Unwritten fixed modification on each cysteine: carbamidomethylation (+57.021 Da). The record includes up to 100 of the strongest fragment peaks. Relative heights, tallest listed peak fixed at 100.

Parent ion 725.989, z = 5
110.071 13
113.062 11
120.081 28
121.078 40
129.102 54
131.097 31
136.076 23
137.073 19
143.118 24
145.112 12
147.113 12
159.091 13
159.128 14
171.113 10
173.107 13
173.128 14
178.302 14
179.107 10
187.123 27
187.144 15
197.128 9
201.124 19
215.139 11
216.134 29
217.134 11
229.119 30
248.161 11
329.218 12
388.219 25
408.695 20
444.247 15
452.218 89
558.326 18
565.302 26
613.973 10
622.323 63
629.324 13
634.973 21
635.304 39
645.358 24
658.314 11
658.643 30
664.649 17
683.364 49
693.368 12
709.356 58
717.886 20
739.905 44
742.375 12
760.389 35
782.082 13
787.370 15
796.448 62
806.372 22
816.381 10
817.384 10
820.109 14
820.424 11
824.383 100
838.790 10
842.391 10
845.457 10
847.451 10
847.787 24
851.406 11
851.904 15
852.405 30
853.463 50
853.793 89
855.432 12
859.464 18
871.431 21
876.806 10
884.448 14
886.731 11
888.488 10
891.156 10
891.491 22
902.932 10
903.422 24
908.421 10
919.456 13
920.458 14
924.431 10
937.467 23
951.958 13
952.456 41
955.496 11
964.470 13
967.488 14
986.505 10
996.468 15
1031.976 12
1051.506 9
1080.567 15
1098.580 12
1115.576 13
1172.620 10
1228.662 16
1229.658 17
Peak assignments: 147.113 y1+ | 248.161 y2+ | 452.218 y4+ | 565.302 y5+ | 622.323 y6+ | 709.356 y7+ | 824.383 y8+ | 937.467 y9+ | 216.134 b2+ | 329.218 b3+ | 444.247 b4+ | 629.324 b6+ | 1115.576 b10+ | 1228.662 b11+ | 683.364 b12++ | 739.905 b13++ | 796.448 b14++ | 859.464 b23+++ | 129.102 y1-H2O+ | 388.219 y4-CH4SO+ | 558.326 y6-CH4SO+ | 645.358 y7-CH4SO+ | 760.389 y8-CH4SO+ | 806.372 y8-H2O+ | 919.456 y9-H2O+ | 1172.620 b21-H2O++ | 1229.658 b22-NH3++ | 110.071 Imm-H | 120.081 Imm-F | 217.134 b2+ isotope | 920.458 y9-H2O+ isotope
Peptide call: SKLDGQPELFIHIIPDKTNNTLTIIDSGIGM(ox)TK
Assignment confidence: 0.99
Precursor neutral mass: 3624.909 Da
Order not shown by the fragments: S1-K2, G5-Q6, P7-F10, P15-T23, G30-M31

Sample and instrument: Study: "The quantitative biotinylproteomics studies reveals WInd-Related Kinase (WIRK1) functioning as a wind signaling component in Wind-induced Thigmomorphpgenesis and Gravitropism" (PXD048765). Biological source: Arabidopsis thaliana. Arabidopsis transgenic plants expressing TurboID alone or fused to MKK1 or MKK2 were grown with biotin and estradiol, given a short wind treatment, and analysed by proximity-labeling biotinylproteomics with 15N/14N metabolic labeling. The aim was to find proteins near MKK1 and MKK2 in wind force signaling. Conditions of this sample: material: aerial parts; treatment: wind 4 m/s for 5 min; genotype: MKK1-TurboID transgenic. Instrument used: Orbitrap Fusion Lumos.